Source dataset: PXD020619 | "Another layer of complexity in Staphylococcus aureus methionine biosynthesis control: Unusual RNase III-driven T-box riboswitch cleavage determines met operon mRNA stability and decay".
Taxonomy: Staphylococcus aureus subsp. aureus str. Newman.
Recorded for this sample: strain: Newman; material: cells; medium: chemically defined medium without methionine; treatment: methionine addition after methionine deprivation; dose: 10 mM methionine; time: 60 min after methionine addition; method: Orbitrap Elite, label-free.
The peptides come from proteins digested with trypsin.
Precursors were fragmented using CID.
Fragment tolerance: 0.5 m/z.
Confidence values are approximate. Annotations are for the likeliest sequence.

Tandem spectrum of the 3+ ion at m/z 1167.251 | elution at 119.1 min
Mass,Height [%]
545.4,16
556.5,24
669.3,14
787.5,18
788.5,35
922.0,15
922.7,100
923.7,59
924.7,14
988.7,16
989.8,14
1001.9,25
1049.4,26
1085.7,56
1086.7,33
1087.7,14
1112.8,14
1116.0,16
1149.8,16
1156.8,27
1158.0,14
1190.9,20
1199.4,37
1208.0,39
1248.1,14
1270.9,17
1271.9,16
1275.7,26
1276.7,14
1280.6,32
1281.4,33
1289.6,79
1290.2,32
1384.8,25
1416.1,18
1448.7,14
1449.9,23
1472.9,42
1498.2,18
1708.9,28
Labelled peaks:
* 556.5 = y5
* 669.3 = y6
* 787.5 = b15++
* 922.7 = y9
* 923.7 = y9 isotope
* 1001.9 = b19++
* 1085.7 = y10
* 1086.7 = y10 isotope
* 1116.0 = b21++
* 1156.8 = y11
* 1199.4 = b23-H2O++
* 1208.0 = b23++
* 1275.7 = b12
* 1276.7 = b12 isotope
* 1280.6 = b24-H2O++
* 1289.6 = b24++
* 1384.8 = y13
* 1416.1 = b27++
* 1472.9 = b28++
Potential peptides:
1. M[Oxidation]FSPSPAHFGAEPNSN[Deamidated]TNVIDLAYPGVLPVVNK, very low
2. M[Oxidation]FSPSPAHFGAEPNSNTN[Deamidated]VIDLAYPGVLPVVNK, very low
3. M[Oxidation]FSPSPAHFGAEPN[Deamidated]SNTNVIDLAYPGVLPVVNK, very low
Localization is not certain.
Measured neutral mass: 3498.731 Da